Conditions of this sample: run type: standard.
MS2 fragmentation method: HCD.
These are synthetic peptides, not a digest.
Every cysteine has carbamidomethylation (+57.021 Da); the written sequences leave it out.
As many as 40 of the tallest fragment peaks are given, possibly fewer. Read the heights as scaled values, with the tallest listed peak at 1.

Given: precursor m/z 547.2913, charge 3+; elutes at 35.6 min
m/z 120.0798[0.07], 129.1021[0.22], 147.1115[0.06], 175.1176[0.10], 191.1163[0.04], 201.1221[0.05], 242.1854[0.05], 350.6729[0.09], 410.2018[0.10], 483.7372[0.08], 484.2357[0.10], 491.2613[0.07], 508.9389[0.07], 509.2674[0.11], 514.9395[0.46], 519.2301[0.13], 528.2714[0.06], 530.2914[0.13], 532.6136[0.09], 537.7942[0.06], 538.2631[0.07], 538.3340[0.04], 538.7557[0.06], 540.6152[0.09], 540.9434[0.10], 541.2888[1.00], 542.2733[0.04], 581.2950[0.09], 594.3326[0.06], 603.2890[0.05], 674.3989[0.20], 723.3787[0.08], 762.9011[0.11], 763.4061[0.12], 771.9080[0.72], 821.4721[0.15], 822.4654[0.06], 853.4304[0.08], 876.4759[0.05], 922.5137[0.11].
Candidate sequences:
- PPEEKHTFCLLLR (prob. 99%)
Mass error: -1.9 ppm
Interpreted peaks:
immonium F 120.0798
y1+ 175.1176
b6-H2O++ 350.6729
b7++ 410.2018
b8++ 483.7372
int PEEK 484.2357
y12+++ 514.9395
y8++ 530.2914
precursor-H2O+++ 541.2888
b5+ 581.2950
y9++ 594.3326
y5+ 674.3989
y11++ 723.3787
y12-H2O++ 762.9011
y12-NH3++ 763.4061
y12++ 771.9080
y6+ 821.4721
y7+ 922.5137